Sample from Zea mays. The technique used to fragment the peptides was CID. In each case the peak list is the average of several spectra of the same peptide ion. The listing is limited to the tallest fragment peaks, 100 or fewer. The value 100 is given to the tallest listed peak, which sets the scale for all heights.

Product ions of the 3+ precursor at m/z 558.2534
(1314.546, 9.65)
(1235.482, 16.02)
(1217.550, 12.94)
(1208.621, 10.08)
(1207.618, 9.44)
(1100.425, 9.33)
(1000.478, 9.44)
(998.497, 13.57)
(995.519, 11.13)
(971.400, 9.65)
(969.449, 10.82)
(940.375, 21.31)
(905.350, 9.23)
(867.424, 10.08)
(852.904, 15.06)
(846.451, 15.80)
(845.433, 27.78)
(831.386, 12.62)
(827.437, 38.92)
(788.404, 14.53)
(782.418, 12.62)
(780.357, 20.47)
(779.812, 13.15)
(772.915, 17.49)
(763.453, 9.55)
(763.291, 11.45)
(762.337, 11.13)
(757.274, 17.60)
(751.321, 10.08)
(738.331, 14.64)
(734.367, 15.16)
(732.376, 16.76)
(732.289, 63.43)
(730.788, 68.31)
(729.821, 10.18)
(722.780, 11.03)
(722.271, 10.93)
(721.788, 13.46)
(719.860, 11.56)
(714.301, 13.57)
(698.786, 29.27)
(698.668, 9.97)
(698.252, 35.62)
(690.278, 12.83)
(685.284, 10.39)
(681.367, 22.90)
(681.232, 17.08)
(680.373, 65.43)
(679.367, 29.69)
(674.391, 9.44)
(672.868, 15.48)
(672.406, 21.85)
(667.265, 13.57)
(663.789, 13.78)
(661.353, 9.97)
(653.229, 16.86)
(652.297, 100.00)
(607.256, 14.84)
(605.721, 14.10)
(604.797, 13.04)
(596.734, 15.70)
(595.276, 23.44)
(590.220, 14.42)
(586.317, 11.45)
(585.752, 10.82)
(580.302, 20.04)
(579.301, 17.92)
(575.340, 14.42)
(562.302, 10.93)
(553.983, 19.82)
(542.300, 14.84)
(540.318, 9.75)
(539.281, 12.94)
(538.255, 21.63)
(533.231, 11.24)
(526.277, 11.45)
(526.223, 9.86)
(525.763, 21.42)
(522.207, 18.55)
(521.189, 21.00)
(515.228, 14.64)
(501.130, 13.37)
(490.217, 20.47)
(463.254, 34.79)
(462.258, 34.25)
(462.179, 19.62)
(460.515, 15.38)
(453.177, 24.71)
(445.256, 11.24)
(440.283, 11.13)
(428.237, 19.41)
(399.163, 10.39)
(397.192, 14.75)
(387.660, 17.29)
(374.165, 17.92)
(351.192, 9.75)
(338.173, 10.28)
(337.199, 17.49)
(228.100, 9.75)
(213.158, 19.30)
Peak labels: 538.255 = y4, 595.276 = y5, 652.297 = y6, 780.357 = y7, 940.375 = y8, 730.788 = y12++, 213.158 = b2, 586.317 = b5, 762.337 = y7-H2O, 462.179 = y8-NH3++, 698.786 = y12-CH4SO++, 721.788 = y12-H2O++, 722.271 = y12-NH3++, 722.780 = y12-NH3++ isotope
Putative IDs:
* VIPEFM(+15.99)C(+57.02)QGGDFTR (very strong)
Molecular formula: C72H109N19O23S2 | Organism: Zea mays | Order not shown by the fragments: V1-I2, P3-F5, D11-R14